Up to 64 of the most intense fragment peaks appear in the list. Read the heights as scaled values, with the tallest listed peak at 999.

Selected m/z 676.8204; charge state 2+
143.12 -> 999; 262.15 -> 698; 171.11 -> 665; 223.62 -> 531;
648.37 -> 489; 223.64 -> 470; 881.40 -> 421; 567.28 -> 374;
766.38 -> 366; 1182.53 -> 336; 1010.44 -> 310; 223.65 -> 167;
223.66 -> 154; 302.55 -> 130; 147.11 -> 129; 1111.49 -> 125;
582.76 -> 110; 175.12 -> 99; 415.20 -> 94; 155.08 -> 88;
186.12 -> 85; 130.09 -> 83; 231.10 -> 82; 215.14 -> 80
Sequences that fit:
1. AVATEDAQGYAEK: 99%
PTMs: none
Formula: C57H89N15O23
Error: +0.5 ppm
Explained intensity: 56%
Backbone bonds with an ion: 7 of 12
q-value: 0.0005
Protein's organism: Cajanus cajan
Order not fixed by the main ion series: A1-V2, A7-Q8, G9-E12
Labelled peaks: 130.09 (y1-17) | 143.12 (a2) | 147.11 (y1) | 171.11 (b2) | 231.10 (internal TE) | 567.28 (y5) | 582.76 (y11-18^2+) | 766.38 (y7) | 881.40 (y8) | 1010.44 (y9) | 1111.49 (y10) | 1182.53 (y11)

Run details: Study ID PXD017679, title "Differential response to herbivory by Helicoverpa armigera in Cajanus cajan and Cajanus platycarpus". The material is from Cajanus cajan. The sample: material: leaf. The digestion used trypsin. MS instrument: Q Exactive HF.